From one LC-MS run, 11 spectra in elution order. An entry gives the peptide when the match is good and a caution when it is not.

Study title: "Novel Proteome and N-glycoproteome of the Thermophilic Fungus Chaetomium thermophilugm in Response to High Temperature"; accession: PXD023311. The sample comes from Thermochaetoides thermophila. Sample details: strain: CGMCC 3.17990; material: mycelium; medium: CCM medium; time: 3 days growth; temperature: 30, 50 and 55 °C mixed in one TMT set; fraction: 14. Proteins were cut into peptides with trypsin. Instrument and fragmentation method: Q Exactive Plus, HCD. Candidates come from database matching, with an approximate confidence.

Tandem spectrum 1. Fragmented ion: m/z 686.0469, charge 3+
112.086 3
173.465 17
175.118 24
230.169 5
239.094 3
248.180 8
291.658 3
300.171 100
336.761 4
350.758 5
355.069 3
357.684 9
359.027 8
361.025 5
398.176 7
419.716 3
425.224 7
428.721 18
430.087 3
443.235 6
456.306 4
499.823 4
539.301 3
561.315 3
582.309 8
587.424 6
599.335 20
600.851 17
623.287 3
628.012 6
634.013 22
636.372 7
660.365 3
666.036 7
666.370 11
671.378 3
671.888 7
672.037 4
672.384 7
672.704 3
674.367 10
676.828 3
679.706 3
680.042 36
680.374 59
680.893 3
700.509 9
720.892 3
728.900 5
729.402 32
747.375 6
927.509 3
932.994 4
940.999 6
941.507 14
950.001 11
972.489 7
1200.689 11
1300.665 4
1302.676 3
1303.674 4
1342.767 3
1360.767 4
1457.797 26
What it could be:
1) (tmt)-K(tmt)LPNSSDAAN(deam)GPNRR (prob. 0.99)
Ion assignments: imm. R-NH3 = 112.086 | y1 = 175.118 | tag ion = 230.169 | y5-NH3 2+ = 291.658 | y5 2+ = 300.171 | b2 2+ = 350.758 | y6 2+ = 357.684 | int GPNR = 425.224 | y8 2+ = 428.721 | b4 2+ = 456.306 | b5 2+ = 499.823 | y5-NH3 = 582.309 | b1 = 587.424 | y5 = 599.335 | b7 2+ = 600.851 | b8 2+ = 636.372 | b9 2+ = 671.888 | b9 2+ 13C = 672.384 | p-H2O 3+ = 680.042 | p-NH3 3+ = 680.374 | b2 = 700.509 | b10-NH3 2+ = 720.892 | b10 2+ = 729.402 | b14-NH3 2+ = 932.994 | b14 2+ = 941.507 | b7 = 1200.689 | b9 = 1342.767 | b10 = 1457.797

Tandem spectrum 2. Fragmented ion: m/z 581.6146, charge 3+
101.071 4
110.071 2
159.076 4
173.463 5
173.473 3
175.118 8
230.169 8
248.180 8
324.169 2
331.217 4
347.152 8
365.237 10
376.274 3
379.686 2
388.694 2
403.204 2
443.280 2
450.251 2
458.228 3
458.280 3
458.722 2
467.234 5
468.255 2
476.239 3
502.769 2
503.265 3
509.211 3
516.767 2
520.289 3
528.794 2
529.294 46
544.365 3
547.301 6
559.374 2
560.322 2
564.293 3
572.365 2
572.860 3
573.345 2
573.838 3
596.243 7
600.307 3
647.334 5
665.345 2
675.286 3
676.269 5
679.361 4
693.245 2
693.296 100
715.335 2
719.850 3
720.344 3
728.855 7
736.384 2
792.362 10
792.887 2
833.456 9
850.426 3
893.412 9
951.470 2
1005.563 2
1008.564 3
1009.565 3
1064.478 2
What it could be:
1) (tmt)-SAQYGNTVPSSC(cam)SR (prob. 0.99)
Ion assignments: imm. Q = 101.071 | y1 = 175.118 | tag ion = 230.169 | y6 2+ = 347.152 | y4 = 509.211 | y5 = 596.243 | y6-H2O = 675.286 | y6-NH3 = 676.269 | b4 = 679.361 | y6 = 693.296 | b5 = 736.384 | y7 = 792.362 | b6 = 850.426 | y8 = 893.412 | b7 = 951.470 | y10 = 1064.478

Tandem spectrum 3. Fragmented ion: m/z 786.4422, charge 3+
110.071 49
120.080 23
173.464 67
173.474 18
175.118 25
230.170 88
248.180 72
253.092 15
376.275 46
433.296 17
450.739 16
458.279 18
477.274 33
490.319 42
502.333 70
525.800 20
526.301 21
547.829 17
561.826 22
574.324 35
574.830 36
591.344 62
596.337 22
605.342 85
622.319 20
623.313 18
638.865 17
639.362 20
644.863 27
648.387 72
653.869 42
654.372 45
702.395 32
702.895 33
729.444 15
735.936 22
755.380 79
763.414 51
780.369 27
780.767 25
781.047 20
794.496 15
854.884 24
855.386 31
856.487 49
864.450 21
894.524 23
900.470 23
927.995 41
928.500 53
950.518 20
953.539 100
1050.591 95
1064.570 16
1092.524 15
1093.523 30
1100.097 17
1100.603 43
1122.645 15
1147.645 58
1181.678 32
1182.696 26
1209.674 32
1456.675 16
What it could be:
1) (tmt)-IDRPLSPNSPPPPAADLLTR via the M+1 peak (prob. 0.90)
Ion assignments: y1 = 175.118 | tag ion = 230.170 | b2 = 458.279 | y9 2+ = 477.274 | y4 = 502.333 | y10 2+ = 525.800 | y10 2+ 13C = 526.301 | b8 2+ = 561.826 | y11 2+ = 574.324 | y11 2+ 13C = 574.830 | b9-H2O 2+ = 596.337 | b9 2+ = 605.342 | b10-H2O 2+ = 644.863 | b10 2+ = 653.869 | b10 2+ 13C = 654.372 | b11 2+ = 702.395 | b11 2+ 13C = 702.895 | y8 = 856.487 | b6-NH3 = 894.524 | b16 2+ = 927.995 | b16 2+ 13C = 928.500 | y9 = 953.539 | y10 = 1050.591 | b8 = 1122.645 | y11 = 1147.645 | a9 = 1181.678 | b9 = 1209.674

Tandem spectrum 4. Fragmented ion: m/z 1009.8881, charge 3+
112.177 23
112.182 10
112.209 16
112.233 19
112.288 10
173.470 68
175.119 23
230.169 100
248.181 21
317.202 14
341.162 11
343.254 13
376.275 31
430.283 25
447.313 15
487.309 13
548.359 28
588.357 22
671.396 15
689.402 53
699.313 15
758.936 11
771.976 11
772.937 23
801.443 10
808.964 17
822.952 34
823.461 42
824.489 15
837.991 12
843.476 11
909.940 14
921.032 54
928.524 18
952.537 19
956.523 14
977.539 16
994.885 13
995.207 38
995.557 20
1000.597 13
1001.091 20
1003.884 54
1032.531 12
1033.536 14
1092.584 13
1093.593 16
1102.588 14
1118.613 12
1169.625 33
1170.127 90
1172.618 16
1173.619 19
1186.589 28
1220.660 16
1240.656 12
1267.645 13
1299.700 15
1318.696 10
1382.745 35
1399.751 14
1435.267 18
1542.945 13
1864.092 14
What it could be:
1) (tmt)-SLGTTPGPMDK(tmt)TPLGYEFQTAK(tmt) via the M+1 peak (prob. 0.99)
Ion assignments: tag ion = 230.169 | b1 = 317.202 | y1 = 376.275 | b2 = 430.283 | y2 = 447.313 | b3 = 487.309 | y3 = 548.359 | b4 = 588.357 | b5-H2O = 671.396 | b5 = 689.402 | b12 2+ = 822.952 | b12 2+ 13C = 823.461 | b7 = 843.476 | y12 2+ = 921.032 | y6 = 952.537 | b15 2+ = 956.523 | p-NH3 3+ = 1003.884 | y15 2+ = 1092.584 | b17-H2O 2+ = 1093.593 | b17 2+ = 1102.588 | y17 2+ = 1169.625 | y17 2+ 13C = 1170.127 | y8 = 1172.618 | y8 13C = 1173.619 | b10 = 1186.589 | y10 = 1382.745

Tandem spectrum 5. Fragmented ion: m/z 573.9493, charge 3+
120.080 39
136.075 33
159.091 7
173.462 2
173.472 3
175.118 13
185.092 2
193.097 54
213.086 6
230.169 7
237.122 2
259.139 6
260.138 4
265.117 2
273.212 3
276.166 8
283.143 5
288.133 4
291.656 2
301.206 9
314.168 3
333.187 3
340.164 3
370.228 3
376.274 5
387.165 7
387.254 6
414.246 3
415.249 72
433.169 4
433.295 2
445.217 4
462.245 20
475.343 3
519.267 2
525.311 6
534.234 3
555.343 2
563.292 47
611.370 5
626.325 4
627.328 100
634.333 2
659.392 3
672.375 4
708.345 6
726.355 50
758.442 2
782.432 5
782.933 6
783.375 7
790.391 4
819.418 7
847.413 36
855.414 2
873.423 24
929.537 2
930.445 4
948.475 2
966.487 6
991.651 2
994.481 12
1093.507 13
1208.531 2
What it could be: unidentified

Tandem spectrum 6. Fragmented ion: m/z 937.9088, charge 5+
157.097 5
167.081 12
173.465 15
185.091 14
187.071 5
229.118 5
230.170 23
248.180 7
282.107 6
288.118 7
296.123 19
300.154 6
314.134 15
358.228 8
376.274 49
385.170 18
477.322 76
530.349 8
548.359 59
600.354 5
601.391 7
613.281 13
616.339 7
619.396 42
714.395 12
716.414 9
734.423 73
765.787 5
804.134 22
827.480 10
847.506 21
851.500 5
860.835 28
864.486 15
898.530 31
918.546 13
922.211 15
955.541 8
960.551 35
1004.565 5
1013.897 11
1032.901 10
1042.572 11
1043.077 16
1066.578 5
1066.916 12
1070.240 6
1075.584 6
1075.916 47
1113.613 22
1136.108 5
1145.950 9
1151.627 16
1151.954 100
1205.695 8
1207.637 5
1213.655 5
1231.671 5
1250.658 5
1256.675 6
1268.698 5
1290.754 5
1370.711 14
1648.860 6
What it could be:
1) (tmt)-QIENLQTQADK(tmt)PIK(tmt)DAVIADC(cam)GELDPSEALDAATK(tmt) via the M+1 peak (prob. 0.99)
Ion assignments: int PS-CO = 157.097 | int PS-H2O = 167.081 | int PS = 185.091 | int AD = 187.071 | int LD = 229.118 | tag ion = 230.170 | int SEA = 288.118 | int PSE-H2O = 296.123 | int IAD = 300.154 | int PSE = 314.134 | b1 = 358.228 | y1 = 376.274 | int PSEA = 385.170 | y2 = 477.322 | y3-H2O = 530.349 | y3 = 548.359 | b3 = 600.354 | y4-H2O = 601.391 | int PSEALD = 613.281 | y10 2+ = 616.339 | y4 = 619.396 | b4 = 714.395 | y5-H2O = 716.414 | y5 = 734.423 | b14 3+ = 765.787 | b15 3+ = 804.134 | b5 = 827.480 | y6 = 847.506 | b17 3+ = 860.835 | b11 2+ = 864.486 | b18 3+ = 898.530 | y7 = 918.546 | b19 3+ = 922.211 | b6 = 955.541 | b20 3+ = 960.551 | b21 3+ = 1013.897 | b22 3+ = 1032.901 | b23 3+ = 1075.916 | b24 3+ = 1113.613 | b25 3+ = 1151.954 | b15 2+ = 1205.695 | y10-H2O = 1213.655 | y10 = 1231.671 | b17 2+ = 1290.754 | b10 = 1370.711

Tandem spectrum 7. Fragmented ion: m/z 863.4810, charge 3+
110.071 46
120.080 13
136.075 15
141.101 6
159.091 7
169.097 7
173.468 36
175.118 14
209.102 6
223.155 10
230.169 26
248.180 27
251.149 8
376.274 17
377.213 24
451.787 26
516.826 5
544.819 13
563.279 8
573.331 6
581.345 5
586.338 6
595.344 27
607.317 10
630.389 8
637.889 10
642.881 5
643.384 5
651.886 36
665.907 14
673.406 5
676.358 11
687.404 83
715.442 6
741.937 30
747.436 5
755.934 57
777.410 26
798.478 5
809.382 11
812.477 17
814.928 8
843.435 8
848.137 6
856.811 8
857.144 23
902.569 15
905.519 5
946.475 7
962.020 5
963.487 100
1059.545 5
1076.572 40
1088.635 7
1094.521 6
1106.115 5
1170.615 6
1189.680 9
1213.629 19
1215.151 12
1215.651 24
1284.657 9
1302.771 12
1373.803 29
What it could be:
1) (tmt)-SK(tmt)LDGETLAHIWTLADTTR via the M+2 peak (prob. 0.99)
Ion assignments: imm. H = 110.071 | imm. W = 159.091 | y1 = 175.118 | int AH = 209.102 | int HI-CO = 223.155 | tag ion = 230.169 | int HI = 251.149 | y3 = 377.213 | b4 2+ = 451.787 | b6 2+ = 544.819 | y5 = 563.279 | b7-H2O 2+ = 586.338 | b7 2+ = 595.344 | y10 2+ = 607.317 | b8-H2O 2+ = 642.881 | b8-H2O 2+ 13C = 643.384 | b8 2+ = 651.886 | y6 = 676.358 | b9 2+ = 687.404 | b10 2+ = 755.934 | y7 = 777.410 | b11 2+ = 812.477 | p-H2O 3+ = 856.811 | p-NH3 3+ = 857.144 | b4 = 902.569 | b12 2+ = 905.519 | y8 = 963.487 | y9-NH3 = 1059.545 | y9 = 1076.572 | b6 = 1088.635 | b7 = 1189.680 | y10 = 1213.629 | y11 = 1284.657 | b8 = 1302.771 | b9 = 1373.803

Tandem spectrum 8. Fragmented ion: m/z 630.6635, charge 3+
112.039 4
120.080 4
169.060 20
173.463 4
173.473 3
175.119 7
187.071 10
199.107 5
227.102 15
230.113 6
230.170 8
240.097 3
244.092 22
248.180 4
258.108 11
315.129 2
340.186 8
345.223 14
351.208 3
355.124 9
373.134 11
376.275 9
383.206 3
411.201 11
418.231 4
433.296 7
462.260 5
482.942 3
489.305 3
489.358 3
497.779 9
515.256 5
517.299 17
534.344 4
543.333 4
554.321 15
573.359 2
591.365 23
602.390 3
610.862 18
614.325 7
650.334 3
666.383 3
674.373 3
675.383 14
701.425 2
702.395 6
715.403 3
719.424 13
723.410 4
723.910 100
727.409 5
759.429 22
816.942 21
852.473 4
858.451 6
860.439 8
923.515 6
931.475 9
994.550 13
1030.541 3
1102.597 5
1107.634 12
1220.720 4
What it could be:
1) (tmt)-ALEMEGAVMIVGEGPR via the M+2 peak (prob. 0.90)
Ion assignments: y1 = 175.119 | tag ion = 230.170 | y5 = 515.256 | b3 = 543.333 | y6 = 614.325 | b4 = 674.373 | b4 13C = 675.383 | y7 = 727.409 | y8 = 858.451 | b6 = 860.439 | b7 = 931.475 | b8 = 1030.541

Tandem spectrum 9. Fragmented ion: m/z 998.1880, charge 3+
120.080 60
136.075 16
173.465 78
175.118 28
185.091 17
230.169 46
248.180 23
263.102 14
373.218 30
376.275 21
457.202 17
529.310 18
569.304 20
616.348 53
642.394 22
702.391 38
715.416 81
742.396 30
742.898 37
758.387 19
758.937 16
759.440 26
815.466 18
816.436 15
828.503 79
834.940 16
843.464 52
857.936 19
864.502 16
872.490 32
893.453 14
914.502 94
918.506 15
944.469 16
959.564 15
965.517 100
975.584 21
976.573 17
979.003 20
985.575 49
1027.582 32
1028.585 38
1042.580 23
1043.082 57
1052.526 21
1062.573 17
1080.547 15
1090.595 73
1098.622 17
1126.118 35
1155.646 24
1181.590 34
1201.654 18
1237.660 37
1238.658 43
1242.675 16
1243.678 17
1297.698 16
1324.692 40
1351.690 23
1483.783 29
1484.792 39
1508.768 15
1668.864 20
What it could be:
1) (tmt)-TLGDVIFDFSPSPGSSGAIASNSPAVLR via the M+1 peak (prob. 0.99)
Ion assignments: imm. F = 120.080 | y1 = 175.118 | tag ion = 230.169 | int PGSSGA = 457.202 | b4 = 616.348 | y6 = 642.394 | b5 = 715.416 | y16 2+ = 742.396 | y16 2+ 13C = 742.898 | b6 = 828.503 | y8 = 843.464 | y9 = 914.502 | y10 = 1027.582 | y10 13C = 1028.585 | b8 = 1090.595 | y11 = 1098.622 | y12 = 1155.646 | b9 = 1237.660 | b9 13C = 1238.658 | y13 = 1242.675 | y13 13C = 1243.678 | b10 = 1324.692 | y16 = 1483.783 | y16 13C = 1484.792 | b12 = 1508.768

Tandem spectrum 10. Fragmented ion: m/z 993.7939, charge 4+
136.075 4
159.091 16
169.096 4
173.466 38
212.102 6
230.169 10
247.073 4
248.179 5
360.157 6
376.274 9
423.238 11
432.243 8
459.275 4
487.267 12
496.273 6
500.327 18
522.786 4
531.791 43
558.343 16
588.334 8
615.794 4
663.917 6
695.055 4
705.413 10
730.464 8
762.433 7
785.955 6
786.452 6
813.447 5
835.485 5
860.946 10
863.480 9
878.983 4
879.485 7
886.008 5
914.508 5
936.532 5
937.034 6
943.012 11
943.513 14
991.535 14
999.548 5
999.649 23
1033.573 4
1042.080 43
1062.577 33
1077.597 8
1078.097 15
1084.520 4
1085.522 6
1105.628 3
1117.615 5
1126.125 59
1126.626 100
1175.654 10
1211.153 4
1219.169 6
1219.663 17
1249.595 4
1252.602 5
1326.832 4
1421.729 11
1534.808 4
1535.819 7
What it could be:
1) (tmt)-QTVFGTQAIMDLWPAPNTTVEDVIDIRPVASK(tmt) via the M+1 peak (prob. 0.90)
Ion assignments: imm. W = 159.091 | int PA = 169.096 | int PN = 212.102 | tag ion = 230.169 | int MD = 247.073 | int IMD = 360.157 | y1 = 376.274 | b2 = 459.275 | y7 2+ = 500.327 | b3 = 558.343 | y10 2+ = 663.917 | y17 3+ = 695.055 | b4 = 705.413 | y5 = 730.464 | b5 = 762.433 | y12 2+ = 785.955 | y12 2+ 13C = 786.452 | y13 2+ = 835.485 | b6 = 863.480 | y14 2+ = 886.008 | y15 2+ = 936.532 | y15 2+ 13C = 937.034 | b7 = 991.535 | y7 = 999.649 | y17-NH3 2+ = 1033.573 | y17 2+ = 1042.080 | b8 = 1062.577 | y18 2+ = 1077.597 | y18 2+ 13C = 1078.097 | y19-NH3 2+ = 1117.615 | y19 2+ = 1126.125 | y19 2+ 13C = 1126.626 | b9 = 1175.654 | y20 2+ = 1219.169 | y20 2+ 13C = 1219.663 | y10 = 1326.832 | b11 = 1421.729 | b12 = 1534.808 | b12 13C = 1535.819

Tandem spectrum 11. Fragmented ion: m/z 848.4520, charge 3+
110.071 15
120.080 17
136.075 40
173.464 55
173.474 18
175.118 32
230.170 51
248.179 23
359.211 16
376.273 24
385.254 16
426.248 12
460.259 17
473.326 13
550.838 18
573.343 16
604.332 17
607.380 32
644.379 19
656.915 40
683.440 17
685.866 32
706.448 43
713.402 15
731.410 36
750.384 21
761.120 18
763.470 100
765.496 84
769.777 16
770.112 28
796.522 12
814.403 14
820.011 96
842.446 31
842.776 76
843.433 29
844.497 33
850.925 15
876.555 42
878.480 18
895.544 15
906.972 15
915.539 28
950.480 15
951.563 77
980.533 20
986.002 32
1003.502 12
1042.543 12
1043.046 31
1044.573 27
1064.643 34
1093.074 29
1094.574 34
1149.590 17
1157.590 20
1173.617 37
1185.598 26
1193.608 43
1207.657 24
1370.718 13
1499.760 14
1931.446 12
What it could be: not identified